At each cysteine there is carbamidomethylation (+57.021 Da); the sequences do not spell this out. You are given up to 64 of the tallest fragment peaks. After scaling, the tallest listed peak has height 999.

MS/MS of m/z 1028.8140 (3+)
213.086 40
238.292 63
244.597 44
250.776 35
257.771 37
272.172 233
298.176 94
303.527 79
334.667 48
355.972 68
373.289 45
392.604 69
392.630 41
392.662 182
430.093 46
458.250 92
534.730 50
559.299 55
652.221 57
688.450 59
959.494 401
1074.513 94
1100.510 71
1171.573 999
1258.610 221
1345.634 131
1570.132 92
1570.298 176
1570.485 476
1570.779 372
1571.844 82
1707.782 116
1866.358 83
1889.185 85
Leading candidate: TTDDNTSVFVSPISSSTSSPDGTELTWPR
Reliability: 0.90
PTMs: none | Monoisotopic mass: 3083.4207 Da | Intensity explained: 51% | Observed mass: 3083.420 Da
Annotation: {"int(PD)": 213.086, "y2": 272.172, "int(SPI)": 298.176, "y3": 458.250, "y4": 559.299, "y8": 959.494, "y9": 1074.513, "y10": 1171.573, "y11": 1258.610, "y12": 1345.634, "y16": 1707.782}

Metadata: Organism(s): Schistosoma mansoni. Recorded for this sample: material: esophageal fragment; time: adult, 45 days after mouse infection. Digest: trypsin.